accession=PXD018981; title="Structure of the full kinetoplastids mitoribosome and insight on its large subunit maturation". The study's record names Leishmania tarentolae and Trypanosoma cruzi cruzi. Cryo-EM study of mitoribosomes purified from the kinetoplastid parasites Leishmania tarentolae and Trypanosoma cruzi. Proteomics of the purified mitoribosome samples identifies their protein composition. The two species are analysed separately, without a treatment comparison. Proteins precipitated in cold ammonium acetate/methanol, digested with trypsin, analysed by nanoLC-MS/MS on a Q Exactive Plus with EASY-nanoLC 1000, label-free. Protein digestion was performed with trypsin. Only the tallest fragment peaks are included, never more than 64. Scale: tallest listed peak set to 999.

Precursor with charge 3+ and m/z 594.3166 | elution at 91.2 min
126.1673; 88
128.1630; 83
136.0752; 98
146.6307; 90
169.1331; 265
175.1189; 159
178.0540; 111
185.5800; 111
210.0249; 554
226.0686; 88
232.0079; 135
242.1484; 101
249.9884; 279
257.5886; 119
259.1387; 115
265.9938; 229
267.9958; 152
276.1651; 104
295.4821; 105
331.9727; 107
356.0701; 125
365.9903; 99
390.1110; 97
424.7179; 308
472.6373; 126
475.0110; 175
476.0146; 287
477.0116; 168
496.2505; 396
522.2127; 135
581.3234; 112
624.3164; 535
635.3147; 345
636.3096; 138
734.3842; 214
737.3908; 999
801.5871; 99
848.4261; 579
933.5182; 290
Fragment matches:
y1 +R 175.1189
y2 +T 276.1651
y4 +GY 496.2505
y5 +Q 624.3164
y6 +L 737.3908
y8 +PV 933.5182
b6 635.3147
b7 +V 734.3842
b8 +N 848.4261
b8^2 424.7179
y2-NH3 259.1387
LQ internal 242.1484
imm(Y) 136.0752
Assignment: PSHLEAVNPVLQGYTR
Confidence in the match: 0.99
Modifications: none; Precursor error: +0.7 ppm; Explained intensity: 51%; Backbone bonds with an ion: 8 of 15; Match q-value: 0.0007; Stretches of unproven order: P1-A6, P9-V10, G13-Y14